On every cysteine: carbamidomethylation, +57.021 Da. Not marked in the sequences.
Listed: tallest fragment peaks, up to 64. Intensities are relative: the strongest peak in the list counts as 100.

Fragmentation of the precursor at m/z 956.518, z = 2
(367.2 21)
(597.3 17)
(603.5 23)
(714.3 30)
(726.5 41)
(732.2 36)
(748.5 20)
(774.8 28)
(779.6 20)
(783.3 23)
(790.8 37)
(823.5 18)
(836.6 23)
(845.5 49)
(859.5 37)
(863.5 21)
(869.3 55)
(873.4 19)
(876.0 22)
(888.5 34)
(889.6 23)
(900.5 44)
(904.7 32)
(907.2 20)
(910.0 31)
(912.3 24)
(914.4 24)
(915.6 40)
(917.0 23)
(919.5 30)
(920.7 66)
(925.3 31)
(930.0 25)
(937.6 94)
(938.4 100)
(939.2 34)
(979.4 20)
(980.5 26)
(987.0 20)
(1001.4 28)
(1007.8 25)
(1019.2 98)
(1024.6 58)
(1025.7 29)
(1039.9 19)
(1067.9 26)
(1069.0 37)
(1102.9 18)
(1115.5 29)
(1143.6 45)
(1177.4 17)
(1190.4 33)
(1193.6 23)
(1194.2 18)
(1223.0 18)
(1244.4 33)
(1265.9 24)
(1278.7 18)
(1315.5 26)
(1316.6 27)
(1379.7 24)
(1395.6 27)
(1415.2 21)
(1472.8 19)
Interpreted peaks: y8 = 888.5, y9 +L = 1001.4, y10 +N = 1115.5, y11 +E = 1244.4, y12 +A = 1315.5, y17++ = 907.2, b6 = 597.3, b10 = 1024.6, b8-H2O = 779.6, y8 iso1 = 889.6, b10 iso1 = 1025.7
Best candidate: VLEGVVAENLPVLSTDEK [very likely]
Mods: none
Calculated mass: 1911.0201 Da
Intensity explained: 16%
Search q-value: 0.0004
Residues whose order the peaks leave open: L2-V6, P11-K18

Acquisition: The sample was obtained from Ceratopteris richardii. Sample conditions: run type: fraction series; material: frond extract; extract: native extract, size exclusion chromatography. Protease for the digest: trypsin. What were the spectra measured on? Orbitrap Fusion. Fragment m/z values are accurate only to about 0.5.